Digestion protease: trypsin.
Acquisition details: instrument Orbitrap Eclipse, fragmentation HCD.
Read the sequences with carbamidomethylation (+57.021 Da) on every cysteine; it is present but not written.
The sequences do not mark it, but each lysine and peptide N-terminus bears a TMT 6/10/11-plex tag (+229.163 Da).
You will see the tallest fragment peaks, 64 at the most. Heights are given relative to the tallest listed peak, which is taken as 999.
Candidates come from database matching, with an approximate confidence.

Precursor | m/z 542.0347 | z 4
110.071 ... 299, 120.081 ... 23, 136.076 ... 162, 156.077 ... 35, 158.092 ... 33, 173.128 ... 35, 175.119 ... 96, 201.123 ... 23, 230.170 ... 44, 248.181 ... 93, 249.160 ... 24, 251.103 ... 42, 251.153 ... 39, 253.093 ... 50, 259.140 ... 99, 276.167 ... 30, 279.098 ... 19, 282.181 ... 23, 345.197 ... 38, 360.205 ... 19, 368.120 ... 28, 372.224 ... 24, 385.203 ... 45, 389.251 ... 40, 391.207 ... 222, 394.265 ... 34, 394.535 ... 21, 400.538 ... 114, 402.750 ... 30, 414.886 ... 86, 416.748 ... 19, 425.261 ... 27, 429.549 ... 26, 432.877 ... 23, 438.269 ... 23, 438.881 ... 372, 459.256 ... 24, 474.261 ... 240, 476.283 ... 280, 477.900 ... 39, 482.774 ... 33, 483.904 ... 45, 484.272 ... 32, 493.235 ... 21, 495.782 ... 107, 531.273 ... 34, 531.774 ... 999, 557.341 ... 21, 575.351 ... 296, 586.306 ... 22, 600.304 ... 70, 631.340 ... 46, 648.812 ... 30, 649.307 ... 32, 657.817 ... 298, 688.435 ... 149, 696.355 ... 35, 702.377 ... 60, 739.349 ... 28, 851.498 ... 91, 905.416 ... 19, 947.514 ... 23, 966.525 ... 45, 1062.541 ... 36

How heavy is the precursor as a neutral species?
2164.110 Da, found by subtracting 1.00728 from the m/z and multiplying the difference by 4.

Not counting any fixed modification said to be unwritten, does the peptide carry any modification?
No, nothing to report.

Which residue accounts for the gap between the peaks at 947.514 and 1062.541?
The distance between the peaks is 115.027, which fits the residue mass of aspartate (D), 115.027.

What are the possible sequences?
DRFAIDDHDYLVSLTR
How sure: 0.99

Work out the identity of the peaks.
531.774,b7 2+
438.881,b9 3+
110.071,imm. H
657.817,b9 2+
575.351,y5
476.283,y4
474.261,b6 2+
136.076,imm. Y
688.435,y6
400.538,b8 3+
259.140,y2-NH3
175.119,y1
851.498,y7
600.304,b8 2+
702.377,b4-NH3
253.093,internal-DH
631.340,b3-NH3
966.525,y8
230.170,cleaved tag
251.103,internal-DY-CO
389.251,y3
251.153,b2 2+
345.197,b1
1062.541,b7
173.128,internal-SL-CO
158.092,y1-NH3
649.307,b9-NH3 2+
484.272,b2-NH3
648.812,b9-H2O 2+
276.167,y2
739.349,b10 2+
368.120,internal-DDH
372.224,y3-NH3
459.256,y4-NH3
201.123,internal-SL
120.081,imm. F
947.514,b6
493.235,b10 3+
557.341,y5-H2O
360.205,b4 2+
279.098,internal-DY
416.748,b5 2+

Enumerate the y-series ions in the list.
y1, y2, y3, y4, y5, y6, y7 and y8.

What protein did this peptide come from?
Phosphatidylinositol 5-phosphate 4-kinase type-2 gamma (Pip4k2c, Q91XU3), residues 113 to 128.